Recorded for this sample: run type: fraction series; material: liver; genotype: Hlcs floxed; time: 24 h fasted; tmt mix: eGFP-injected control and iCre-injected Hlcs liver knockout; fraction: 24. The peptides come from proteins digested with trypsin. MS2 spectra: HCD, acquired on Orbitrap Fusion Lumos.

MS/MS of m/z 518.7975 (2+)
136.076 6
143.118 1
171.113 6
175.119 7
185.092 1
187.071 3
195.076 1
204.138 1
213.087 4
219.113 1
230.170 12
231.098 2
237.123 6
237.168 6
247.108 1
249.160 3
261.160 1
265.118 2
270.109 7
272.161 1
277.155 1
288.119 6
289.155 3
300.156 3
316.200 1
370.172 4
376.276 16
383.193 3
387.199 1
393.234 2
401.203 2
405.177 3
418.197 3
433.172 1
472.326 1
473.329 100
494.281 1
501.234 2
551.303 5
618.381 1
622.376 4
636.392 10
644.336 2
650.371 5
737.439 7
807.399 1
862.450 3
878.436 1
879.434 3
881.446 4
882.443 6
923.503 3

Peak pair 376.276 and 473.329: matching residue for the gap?
The two peaks differ by 97.053; this matches proline (P), residue mass 97.053.

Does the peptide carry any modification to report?
Yes, list a TMT 6/10/11-plex tag on K7.

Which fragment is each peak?
y1 +K[+229.1629] at 376.28, y2 +P at 473.33, y3 +Y at 636.39, y4 +T at 737.44, y6 +GE at 923.50, b2 +LG at 171.11, b3 +E at 300.16, b4 +T at 401.20, y3-18 at 618.38, b4-18 at 383.19, a2 at 143.12, a3 at 272.16, internal GE at 187.07, internal ET-18 at 213.09, internal ET at 231.10, internal TY-28 at 237.12, internal TY-18 at 247.11, internal TY at 265.12, internal GET-18 at 270.11, internal GET at 288.12, imm(Y) at 136.08, cleaved tag at 230.17

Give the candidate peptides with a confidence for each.
LGETYPK[+229.1629] [almost certain]

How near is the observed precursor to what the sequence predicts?
Since the calculated m/z is 518.7975, the error works out to +0.1 ppm.

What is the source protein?
Aminopeptidase B (Rnpep, Q8VCT3), residues 556 to 562.

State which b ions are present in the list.
b2, b3 and b4.